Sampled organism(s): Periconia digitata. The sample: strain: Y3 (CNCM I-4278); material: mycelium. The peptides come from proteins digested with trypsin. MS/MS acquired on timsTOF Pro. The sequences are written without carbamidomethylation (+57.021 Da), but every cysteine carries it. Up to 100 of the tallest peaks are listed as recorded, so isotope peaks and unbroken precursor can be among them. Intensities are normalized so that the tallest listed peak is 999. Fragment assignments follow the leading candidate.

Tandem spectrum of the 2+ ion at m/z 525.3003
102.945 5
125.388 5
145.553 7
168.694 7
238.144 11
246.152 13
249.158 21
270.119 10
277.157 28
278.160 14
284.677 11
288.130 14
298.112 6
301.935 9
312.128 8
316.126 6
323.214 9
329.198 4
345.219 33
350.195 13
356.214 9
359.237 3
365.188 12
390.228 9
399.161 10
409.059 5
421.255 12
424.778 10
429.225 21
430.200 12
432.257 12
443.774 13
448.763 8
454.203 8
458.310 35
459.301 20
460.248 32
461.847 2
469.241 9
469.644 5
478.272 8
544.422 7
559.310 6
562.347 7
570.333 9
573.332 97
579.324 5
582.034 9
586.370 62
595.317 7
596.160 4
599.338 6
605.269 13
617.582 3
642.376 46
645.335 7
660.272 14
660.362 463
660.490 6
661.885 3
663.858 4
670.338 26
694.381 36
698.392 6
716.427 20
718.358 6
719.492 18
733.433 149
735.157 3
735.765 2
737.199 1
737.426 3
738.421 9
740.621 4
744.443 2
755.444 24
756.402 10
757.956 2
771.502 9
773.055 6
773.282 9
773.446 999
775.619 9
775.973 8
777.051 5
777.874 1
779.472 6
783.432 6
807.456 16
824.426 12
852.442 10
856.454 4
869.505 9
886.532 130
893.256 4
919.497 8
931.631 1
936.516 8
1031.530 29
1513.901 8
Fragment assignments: a2 (249.158), b2 (277.157), y3 (345.219), y8²⁺ (443.774), y4 (460.248), y5 (573.332), y6 (660.362), y7-H2O (755.444), y7 (773.446), y8-NH3 (869.505), y8 (886.532)
Best candidate: YLLSLDAVR
Match probability: 0.99
Other candidates: none
PTMs: none
Intensity explained: 64%
Cleavages seen: 6 of 8
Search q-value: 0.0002
Protein match: DUF1688-domain-containing protein (PDIGIT_LOCUS12794, A0A9W4UNW0)
Neutral mass: 1048.586 Da
Stretches of unproven order: A7-R9